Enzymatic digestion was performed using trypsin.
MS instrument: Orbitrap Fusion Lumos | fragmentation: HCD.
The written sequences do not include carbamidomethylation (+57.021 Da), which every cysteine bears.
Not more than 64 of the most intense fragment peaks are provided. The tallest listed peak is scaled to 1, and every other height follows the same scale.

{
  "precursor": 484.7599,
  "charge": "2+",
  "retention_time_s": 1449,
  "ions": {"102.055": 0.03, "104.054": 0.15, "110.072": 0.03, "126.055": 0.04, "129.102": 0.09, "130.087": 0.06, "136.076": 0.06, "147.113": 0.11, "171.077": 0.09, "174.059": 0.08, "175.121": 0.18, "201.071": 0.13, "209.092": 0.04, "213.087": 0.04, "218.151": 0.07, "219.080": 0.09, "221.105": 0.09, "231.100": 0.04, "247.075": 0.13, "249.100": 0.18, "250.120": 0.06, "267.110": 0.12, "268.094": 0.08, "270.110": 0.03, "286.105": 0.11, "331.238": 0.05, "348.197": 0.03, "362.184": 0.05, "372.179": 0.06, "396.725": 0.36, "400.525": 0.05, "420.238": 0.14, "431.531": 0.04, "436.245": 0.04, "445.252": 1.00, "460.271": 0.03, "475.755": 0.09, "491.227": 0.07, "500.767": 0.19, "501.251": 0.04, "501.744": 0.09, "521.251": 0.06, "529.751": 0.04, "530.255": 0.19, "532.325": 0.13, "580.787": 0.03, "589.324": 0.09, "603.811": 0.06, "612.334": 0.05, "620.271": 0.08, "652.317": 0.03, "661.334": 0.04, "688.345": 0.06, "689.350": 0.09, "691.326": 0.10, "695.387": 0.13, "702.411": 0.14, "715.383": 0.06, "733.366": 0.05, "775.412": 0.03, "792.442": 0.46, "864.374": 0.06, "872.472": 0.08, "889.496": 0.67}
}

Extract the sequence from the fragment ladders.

The precursor ion (m/z 484.7599, charge 2+) has a neutral mass of 967.505 Da.

y ions read from the C-terminal end; the starting point is water plus a proton (19.018):
y1 147.113: +128.095 = K
y2 218.151: +71.038 = A
y3 331.238: +113.087 = L/I
y4 460.271: +129.033 = E
y5 589.324: +129.053 = E
y6 702.411: +113.087 = L/I
Difference between MH+ and the last y ion: 266.10 = maybe E + H; order not shown

The steps fix [gap 266.10]LEELAK, where a mass stands for residues that they leave open. Read L as L or I.

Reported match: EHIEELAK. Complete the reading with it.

Gap 266.10 -> EH (266.102)
Calculated mass 967.497 Da; observed 967.505 Da.

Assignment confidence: 0.99
Fragment ions: {"a1+": 102.055, "Imm-H": 110.072, "y1-H2O+": 129.102, "y1-NH3+": 130.087, "y1+": 147.113, "y2+": 218.151, "b2-H2O+": 249.100, "b2+": 267.110, "y3+": 331.238, "b3-H2O+": 362.184, "y7++": 420.238, "y4+": 460.271, "precursor-H2O++": 475.755, "b4-H2O+": 491.227, "y5+": 589.324, "b5-H2O+": 620.271, "y6+": 702.411, "b6-H2O+": 733.366}